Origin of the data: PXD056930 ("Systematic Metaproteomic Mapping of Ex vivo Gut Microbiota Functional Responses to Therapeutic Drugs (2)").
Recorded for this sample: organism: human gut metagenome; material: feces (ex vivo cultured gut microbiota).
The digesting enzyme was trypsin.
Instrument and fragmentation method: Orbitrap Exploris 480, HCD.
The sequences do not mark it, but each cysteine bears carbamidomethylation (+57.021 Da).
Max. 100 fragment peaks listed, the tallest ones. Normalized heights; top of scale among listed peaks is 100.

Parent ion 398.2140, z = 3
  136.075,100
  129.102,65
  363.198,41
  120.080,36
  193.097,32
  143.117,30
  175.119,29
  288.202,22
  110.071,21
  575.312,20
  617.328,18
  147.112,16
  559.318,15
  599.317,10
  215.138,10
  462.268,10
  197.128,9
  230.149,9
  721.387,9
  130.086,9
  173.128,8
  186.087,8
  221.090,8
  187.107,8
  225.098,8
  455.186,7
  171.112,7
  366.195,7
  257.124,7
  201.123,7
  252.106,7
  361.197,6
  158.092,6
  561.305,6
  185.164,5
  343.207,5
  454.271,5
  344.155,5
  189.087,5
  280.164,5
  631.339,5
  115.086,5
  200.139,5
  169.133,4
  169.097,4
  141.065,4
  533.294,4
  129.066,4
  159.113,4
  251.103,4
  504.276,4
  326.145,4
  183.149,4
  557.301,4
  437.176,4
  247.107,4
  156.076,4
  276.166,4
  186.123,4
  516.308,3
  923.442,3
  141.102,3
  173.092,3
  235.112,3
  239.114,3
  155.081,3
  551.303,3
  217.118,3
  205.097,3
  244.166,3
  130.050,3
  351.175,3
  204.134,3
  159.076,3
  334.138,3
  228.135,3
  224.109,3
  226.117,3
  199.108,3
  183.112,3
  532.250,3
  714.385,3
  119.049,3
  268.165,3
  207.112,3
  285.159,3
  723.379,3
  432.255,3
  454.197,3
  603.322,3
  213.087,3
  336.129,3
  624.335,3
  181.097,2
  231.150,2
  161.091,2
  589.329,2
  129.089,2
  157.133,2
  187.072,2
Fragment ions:
  129.102 y1-H2O
  130.086 y1-NH3
  136.075 imm. Y
  143.117 a2
  147.112 y1
  171.112 b2
  361.197 y6(2+)
  624.335 y5
  721.387 y6
  923.442 y8
Candidates:
1. GIVSDPDKAYK	high
Elemental formula: C53H85N13O18; Calculated monoisotopic mass: 1191.6136 Da; Precursor error: +5.5 ppm; Share of listed intensity explained: 30%; Bond coverage: 5 of 10; Order not fixed by the main ion series: G1-I2, S4-D5, D7-Y10